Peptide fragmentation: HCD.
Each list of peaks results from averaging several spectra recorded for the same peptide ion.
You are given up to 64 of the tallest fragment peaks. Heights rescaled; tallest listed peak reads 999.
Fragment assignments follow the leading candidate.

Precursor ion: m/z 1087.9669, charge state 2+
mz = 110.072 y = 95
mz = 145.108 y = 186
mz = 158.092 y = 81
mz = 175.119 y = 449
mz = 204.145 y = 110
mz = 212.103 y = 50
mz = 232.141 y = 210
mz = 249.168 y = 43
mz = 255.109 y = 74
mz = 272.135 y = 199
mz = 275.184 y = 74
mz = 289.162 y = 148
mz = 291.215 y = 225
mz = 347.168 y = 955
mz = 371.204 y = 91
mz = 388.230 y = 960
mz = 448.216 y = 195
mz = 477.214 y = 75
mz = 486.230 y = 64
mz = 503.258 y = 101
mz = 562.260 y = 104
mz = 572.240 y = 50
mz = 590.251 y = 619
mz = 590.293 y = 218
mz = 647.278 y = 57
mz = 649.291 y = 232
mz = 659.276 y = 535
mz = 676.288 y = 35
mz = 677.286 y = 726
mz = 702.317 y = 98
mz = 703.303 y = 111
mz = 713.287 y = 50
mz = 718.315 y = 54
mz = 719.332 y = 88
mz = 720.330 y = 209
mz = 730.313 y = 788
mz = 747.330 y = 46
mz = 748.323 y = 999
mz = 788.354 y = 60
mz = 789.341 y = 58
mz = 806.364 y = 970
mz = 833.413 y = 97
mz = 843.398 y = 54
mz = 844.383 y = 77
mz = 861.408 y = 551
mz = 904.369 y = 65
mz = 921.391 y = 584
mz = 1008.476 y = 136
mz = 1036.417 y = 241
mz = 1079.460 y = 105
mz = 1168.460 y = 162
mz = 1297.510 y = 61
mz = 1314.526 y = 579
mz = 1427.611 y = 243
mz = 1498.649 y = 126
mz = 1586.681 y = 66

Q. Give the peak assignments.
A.
mz,ion
175.12,y1 +R
289.16,y2 +N
388.23,y3 +V
503.26,y4 +D
590.29,y5 +S
719.33,y6 +E
806.36,y7 +S
921.39,y8 +D
1036.42,y9 +D
1314.53,y11 +FM
1427.61,y12 +I
1498.65,y13 +A
232.14,b1 +(itraq4)-S
347.17,b2 +D
590.25,b4 +EN
677.29,b5 +S
748.32,b6 +A
861.41,b7 +I
1008.48,b8 +F
158.09,y1-NH3
272.14,y2-NH3
371.20,y3-NH3
486.23,y4-NH3
788.35,y7-H2O
789.34,y7-NH3
904.37,y8-NH3
1297.51,y11-NH3
572.24,b4-H2O
659.28,b5-H2O
730.31,b6-H2O
843.40,b7-H2O
844.38,b7-NH3
204.15,a1
448.22,a3
562.26,a4
649.29,a5
720.33,a6
833.41,a7
1079.46,prec-NH3++
145.11,intact tag

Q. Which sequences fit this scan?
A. (itraq4)-SDENSAIFMDDSESDVNR
P(correct): 0.99

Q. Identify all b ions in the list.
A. b1, b2, b4, b5, b6, b7 and b8.